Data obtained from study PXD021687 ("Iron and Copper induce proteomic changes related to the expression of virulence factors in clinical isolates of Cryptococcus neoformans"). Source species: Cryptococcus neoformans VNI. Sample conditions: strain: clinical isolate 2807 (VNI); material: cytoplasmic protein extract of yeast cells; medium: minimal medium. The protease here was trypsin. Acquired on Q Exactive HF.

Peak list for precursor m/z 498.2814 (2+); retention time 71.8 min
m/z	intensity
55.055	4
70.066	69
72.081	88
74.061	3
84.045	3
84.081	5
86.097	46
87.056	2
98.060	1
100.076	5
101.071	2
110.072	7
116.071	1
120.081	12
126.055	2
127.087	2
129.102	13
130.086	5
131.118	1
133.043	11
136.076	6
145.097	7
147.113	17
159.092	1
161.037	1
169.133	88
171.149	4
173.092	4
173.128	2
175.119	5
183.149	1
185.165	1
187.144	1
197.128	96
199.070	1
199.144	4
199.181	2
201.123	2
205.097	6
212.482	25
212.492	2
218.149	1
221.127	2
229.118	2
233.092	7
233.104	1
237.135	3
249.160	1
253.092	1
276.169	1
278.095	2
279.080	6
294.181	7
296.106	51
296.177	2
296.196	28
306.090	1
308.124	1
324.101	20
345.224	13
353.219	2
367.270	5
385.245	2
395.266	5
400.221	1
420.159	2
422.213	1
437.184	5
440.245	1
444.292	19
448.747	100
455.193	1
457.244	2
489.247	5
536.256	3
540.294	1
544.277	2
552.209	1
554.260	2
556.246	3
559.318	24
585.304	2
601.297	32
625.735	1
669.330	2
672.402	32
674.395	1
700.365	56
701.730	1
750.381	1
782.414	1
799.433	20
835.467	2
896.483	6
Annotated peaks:
147.113,y1
294.181,y2
457.244,y3
544.277,y4
601.297,y5
700.365,y6
799.433,y7
400.221,y7^2+
896.483,y8
448.747,y8^2+
197.128,b2
296.196,b3
395.266,b4
129.102,y1-H2O
130.086,y1-NH3
276.169,y2-H2O
782.414,y7-NH3
169.133,a2
367.270,a4
171.149,int VV-CO
199.144,int VV
308.124,int GSY
353.219,int PVVG
455.193,int GSYF
70.066,imm. P
72.081,imm. V
84.081,imm. K-NH3
120.081,imm. F
136.076,imm. Y
Possible identities:
* VPVVGSYFK (0.99)
Calculated monoisotopic mass: 994.5488 Da; Mass error: -0.5 ppm; Intensity explained: 64%; Bonds covered: 8 of 8; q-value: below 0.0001; Source protein: Ubiquinol-cytochrome c reductase subunit 10 (CNAG_05069, J9VJD2); Taxon: Cryptococcus neoformans; Neutral mass: 994.548 Da; Order taken from the database: none
Probably co-isolated: C[+57.0215]YLDVGLR (2+), giving y1 175.119, b2 324.101, y3 345.224, b3 437.184, y4 444.292, b4 552.209, y5 559.318, y6 672.402, y7 835.467